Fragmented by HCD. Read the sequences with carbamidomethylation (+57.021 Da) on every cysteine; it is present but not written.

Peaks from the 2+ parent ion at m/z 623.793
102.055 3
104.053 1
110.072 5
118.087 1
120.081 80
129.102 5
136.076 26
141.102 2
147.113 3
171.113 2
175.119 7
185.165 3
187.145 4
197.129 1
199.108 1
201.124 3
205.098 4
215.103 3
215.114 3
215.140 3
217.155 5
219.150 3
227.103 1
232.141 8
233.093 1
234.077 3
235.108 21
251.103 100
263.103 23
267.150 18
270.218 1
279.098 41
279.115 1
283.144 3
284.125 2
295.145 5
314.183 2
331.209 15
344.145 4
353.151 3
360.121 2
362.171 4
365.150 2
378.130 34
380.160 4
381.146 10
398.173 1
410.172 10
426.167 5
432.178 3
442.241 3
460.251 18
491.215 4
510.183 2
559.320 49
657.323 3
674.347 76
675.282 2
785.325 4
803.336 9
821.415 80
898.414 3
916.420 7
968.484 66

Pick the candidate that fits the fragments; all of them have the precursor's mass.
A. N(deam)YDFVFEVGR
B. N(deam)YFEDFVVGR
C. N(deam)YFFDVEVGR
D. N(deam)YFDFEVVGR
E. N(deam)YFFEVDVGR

C.

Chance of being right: 99%
Ion assignments:
ion	m/z
imm E	102.06
imm F	120.08
imm Y	136.08
y(1)+	175.12
int. DV	215.10
y(2)-NH3+	215.11
y(2)+	232.14
int. FD-CO	235.11
a(2)+	251.10
int. FD	263.10
int. FF-CO	267.15
b(2)+	279.10
int. FF	295.15
y(3)-NH3+	314.18
y(3)+	331.21
int. DVE	344.15
int. FDV	362.17
a(3)+	398.17
int. FFD	410.17
b(3)+	426.17
y(4)-H2O+	442.24
y(4)+	460.25
int. FDVE	491.22
y(5)+	559.32
y(6)-NH3+	657.32
y(6)+	674.35
y(7)+	821.42
y(8)+	968.48